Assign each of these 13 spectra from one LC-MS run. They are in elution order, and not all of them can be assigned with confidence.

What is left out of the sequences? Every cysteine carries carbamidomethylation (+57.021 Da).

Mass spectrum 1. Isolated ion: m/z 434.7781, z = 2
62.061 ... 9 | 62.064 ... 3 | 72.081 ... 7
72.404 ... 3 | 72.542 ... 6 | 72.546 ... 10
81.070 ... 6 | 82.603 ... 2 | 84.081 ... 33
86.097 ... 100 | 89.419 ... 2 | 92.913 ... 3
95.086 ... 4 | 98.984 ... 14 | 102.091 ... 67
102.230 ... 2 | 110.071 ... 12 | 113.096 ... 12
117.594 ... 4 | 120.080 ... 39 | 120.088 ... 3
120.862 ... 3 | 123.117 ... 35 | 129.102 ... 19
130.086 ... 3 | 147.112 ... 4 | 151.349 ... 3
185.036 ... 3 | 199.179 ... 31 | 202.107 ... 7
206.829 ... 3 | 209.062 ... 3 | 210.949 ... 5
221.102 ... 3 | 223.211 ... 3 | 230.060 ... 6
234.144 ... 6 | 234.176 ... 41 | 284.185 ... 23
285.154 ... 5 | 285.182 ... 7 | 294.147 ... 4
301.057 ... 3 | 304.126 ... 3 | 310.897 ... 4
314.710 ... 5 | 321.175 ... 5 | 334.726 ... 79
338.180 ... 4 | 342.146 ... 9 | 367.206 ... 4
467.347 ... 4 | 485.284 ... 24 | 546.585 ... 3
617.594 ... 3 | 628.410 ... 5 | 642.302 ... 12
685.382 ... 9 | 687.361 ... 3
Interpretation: no confident match

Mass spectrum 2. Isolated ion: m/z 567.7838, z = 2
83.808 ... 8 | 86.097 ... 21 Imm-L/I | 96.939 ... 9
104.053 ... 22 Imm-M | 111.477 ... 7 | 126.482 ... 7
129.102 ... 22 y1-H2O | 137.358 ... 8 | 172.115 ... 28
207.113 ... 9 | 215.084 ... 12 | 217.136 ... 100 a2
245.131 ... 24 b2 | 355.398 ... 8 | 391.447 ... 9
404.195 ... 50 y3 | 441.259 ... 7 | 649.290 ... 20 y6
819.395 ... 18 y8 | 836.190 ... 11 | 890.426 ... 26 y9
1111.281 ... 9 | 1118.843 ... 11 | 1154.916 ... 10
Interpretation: MLAGLTGSPCK [0.90]
PTMs: only the fixed ones
Monoisotopic mass: 1133.5573 Da
Error: -3.7 ppm
Explained intensity: 66%
Organism: Nitrospira moscoviensis

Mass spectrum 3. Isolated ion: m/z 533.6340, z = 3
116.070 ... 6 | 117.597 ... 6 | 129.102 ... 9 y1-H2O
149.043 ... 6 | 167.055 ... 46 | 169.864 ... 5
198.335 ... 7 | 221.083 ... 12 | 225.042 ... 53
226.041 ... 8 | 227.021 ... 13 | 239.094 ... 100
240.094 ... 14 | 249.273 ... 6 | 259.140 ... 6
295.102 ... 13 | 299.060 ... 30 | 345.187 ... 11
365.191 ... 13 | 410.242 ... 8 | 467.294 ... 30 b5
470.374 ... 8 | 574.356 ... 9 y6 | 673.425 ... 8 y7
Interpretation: KGLPAPM[Oxidation]NTVLTAAAK [0.60]

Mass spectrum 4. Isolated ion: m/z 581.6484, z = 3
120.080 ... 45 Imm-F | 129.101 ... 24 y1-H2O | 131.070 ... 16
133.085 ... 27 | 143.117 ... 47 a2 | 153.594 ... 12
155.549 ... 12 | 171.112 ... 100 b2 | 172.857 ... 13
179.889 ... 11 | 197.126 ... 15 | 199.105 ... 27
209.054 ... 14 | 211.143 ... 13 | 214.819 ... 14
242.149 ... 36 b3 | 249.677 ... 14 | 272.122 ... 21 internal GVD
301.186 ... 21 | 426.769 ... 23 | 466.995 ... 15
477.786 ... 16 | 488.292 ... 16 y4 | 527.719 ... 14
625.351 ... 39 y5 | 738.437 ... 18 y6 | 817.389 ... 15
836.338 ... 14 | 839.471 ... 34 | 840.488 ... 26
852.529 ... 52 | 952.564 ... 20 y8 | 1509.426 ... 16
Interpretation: VAAMGVDFLTIHANRK [0.90]
PTMs: none
Monoisotopic mass: 1741.9298 Da
Error: -3.7 ppm
Explained intensity: 46%
Organism: Nitrospira moscoviensis

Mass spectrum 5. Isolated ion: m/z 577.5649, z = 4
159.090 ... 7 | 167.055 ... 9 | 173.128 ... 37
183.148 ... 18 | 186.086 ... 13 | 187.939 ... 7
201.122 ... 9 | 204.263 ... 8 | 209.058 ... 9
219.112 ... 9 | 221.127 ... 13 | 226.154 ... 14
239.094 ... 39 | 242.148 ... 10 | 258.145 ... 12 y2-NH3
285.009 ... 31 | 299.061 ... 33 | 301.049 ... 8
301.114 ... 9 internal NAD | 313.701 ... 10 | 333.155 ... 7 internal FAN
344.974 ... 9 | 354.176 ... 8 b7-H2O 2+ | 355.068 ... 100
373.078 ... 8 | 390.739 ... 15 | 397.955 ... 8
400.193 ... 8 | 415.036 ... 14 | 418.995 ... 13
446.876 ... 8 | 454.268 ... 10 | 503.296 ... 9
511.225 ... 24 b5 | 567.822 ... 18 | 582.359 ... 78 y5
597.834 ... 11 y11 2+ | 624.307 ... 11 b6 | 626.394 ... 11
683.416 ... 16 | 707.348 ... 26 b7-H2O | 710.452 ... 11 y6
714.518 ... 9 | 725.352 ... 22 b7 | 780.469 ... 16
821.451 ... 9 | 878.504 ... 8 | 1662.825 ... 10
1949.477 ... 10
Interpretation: TGSHQITIQFANADLKPPIQK [0.90]
PTMs: none
Monoisotopic mass: 2306.2383 Da
Error: -3.4 ppm
Explained intensity: 27%
Organism: Nitrospira moscoviensis

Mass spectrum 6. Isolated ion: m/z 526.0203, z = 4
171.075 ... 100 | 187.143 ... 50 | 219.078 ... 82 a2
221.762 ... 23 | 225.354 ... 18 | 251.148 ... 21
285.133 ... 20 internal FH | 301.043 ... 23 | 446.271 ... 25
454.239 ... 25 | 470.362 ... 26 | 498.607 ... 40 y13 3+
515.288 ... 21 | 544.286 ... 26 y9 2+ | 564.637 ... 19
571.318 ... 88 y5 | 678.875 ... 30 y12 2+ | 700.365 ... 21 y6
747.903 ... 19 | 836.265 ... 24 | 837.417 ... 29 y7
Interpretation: DMTIFHGVLHLHEPTTPR [0.90]
PTMs: none
Monoisotopic mass: 2100.0575 Da
Error: -2.6 ppm
Explained intensity: 46%
Organism: Nitrospira moscoviensis

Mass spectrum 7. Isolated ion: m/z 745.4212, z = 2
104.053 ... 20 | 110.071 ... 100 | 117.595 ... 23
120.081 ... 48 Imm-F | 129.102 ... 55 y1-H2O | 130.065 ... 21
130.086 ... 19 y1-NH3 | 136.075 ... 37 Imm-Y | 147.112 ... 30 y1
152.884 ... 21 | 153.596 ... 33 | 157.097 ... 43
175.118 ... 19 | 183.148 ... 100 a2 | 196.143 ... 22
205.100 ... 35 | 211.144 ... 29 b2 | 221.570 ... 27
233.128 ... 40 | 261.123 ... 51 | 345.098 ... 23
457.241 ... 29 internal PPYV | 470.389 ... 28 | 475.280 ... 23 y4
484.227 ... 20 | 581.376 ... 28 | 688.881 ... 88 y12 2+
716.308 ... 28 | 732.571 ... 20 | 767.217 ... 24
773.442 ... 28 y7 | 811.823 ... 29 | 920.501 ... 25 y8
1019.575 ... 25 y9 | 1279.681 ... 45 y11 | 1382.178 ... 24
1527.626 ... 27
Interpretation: LPPYVFAQVQSLK [0.99]
PTMs: none
Monoisotopic mass: 1488.8341 Da
Error: -4.2 ppm
Explained intensity: 45%
Organism: Nitrospira moscoviensis

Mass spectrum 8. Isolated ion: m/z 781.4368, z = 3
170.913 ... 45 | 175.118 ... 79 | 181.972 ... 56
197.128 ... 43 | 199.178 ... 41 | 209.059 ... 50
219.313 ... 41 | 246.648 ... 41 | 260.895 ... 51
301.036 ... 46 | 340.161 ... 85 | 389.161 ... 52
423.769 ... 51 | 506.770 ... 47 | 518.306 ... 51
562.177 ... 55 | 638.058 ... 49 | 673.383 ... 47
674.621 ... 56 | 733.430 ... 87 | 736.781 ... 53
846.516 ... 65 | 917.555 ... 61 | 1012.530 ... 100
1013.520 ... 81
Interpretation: no reliable match

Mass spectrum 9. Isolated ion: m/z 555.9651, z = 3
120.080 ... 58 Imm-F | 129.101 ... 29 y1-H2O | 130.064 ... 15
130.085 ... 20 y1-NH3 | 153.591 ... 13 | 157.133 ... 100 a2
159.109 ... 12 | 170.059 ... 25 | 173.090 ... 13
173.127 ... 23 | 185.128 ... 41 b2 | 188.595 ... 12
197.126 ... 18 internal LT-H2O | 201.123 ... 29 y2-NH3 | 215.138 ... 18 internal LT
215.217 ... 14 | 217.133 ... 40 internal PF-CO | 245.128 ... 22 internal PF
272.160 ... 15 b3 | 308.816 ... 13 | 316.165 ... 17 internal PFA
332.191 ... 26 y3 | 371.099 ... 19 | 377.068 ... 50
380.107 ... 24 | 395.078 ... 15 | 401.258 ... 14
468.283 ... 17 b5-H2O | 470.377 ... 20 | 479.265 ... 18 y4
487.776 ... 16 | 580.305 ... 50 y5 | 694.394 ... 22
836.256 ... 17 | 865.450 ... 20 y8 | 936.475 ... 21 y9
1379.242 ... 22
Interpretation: ALSLTPFAGDITFNAK [0.90]
PTMs: none
Monoisotopic mass: 1664.8774 Da
Error: -2.3 ppm
Explained intensity: 61%
Organism: Nitrospira moscoviensis

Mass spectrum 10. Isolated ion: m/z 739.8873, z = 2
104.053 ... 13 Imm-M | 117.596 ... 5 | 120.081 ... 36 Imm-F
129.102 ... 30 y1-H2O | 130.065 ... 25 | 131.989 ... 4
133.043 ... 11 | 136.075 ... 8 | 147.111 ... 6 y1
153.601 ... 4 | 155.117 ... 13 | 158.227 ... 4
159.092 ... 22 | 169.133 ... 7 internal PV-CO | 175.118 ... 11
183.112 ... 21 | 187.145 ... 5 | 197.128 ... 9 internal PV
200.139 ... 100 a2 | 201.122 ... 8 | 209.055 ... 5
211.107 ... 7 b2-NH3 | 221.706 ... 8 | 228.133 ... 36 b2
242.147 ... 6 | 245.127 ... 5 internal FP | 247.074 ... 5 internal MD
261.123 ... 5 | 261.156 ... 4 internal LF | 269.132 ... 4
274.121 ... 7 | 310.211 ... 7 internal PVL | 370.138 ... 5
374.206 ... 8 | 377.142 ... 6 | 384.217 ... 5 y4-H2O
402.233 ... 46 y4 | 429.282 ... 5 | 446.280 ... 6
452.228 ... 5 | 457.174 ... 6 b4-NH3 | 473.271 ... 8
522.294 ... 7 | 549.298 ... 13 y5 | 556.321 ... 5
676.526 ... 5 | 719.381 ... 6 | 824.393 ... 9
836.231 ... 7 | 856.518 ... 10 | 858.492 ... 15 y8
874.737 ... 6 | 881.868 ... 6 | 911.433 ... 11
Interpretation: NIMDFPVLFPGTK [0.90]
PTMs: none
Monoisotopic mass: 1477.7639 Da
Error: -2.6 ppm
Explained intensity: 55%
Organism: Nitrospira moscoviensis

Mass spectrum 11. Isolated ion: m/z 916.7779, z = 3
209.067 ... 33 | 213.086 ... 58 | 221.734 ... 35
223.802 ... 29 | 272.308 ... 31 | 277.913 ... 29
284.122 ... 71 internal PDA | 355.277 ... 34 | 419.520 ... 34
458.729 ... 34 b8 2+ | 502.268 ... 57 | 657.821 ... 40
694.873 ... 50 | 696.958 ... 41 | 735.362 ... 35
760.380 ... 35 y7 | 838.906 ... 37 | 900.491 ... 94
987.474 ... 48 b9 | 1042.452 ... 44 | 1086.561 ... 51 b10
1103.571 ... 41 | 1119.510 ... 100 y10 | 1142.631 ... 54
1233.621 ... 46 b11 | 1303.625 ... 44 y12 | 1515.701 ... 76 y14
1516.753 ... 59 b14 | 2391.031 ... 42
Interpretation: MRSEDLLAAVFPDAIACQENLTGAR [0.90]
PTMs: only the fixed ones
Monoisotopic mass: 2747.3371 Da
Error: -9.2 ppm
Explained intensity: 41%
Organism: Nitrospira moscoviensis

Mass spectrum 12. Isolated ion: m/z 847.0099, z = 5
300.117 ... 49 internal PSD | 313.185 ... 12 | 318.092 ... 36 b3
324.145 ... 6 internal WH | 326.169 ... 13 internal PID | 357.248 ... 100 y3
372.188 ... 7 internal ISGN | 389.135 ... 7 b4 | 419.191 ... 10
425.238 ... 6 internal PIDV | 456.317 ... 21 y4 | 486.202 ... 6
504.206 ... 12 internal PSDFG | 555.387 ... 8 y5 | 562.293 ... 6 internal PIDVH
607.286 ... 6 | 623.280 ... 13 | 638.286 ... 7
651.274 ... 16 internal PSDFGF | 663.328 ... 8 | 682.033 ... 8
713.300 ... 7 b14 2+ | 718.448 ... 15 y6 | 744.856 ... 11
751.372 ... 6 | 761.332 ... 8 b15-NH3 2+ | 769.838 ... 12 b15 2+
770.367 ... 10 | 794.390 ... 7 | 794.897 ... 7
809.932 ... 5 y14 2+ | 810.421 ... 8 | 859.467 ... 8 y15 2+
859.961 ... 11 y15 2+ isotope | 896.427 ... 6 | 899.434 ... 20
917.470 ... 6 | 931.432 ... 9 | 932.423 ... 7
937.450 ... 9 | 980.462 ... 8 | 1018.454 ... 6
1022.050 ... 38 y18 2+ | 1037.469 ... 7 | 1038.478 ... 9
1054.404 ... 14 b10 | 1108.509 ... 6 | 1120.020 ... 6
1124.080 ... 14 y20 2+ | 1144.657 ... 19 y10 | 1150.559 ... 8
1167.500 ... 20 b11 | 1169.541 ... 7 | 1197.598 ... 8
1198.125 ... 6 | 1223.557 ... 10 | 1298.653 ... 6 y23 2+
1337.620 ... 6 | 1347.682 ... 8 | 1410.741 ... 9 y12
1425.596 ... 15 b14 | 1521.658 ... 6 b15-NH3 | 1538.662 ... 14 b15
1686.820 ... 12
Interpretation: SDDAGGVWHEISGNLPSDFGFPIDVHAHEPDTIYVVPIK [0.90]
PTMs: none
Monoisotopic mass: 4230.0334 Da
Error: -4.8 ppm
Explained intensity: 64%
Organism: Nitrospira moscoviensis

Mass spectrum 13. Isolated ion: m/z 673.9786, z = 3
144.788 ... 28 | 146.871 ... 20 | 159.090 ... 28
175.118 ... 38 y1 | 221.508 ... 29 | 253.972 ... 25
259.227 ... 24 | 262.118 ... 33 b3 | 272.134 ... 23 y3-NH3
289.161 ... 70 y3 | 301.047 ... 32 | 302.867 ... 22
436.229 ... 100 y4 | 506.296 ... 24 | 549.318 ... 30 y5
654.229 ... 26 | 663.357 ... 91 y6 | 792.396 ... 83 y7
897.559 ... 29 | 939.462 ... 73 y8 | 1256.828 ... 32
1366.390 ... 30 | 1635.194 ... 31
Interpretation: GGFAGGGDFSDIFENLFGGR [0.90]
PTMs: none
Monoisotopic mass: 2018.9123 Da
Error: +0.8 ppm
Explained intensity: 59%
Organism: Nitrospira moscoviensis

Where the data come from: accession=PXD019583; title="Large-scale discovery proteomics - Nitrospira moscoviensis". The sample was obtained from Nitrospira moscoviensis. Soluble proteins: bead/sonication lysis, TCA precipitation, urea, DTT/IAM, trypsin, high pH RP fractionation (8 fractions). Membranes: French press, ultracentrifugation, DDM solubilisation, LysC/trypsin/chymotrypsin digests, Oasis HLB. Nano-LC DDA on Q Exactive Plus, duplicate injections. Recorded for this sample: run type: fraction series; strain: M-1; genome: NZ_CP011801.1; material: cells; medium: NOB mineral salts medium with nitrite; setting: membrane bioreactor, steady state; extract: soluble protein fraction, high pH reversed-phase fractionated; fraction: high pH fraction 7. Digestion of the proteins employed trypsin.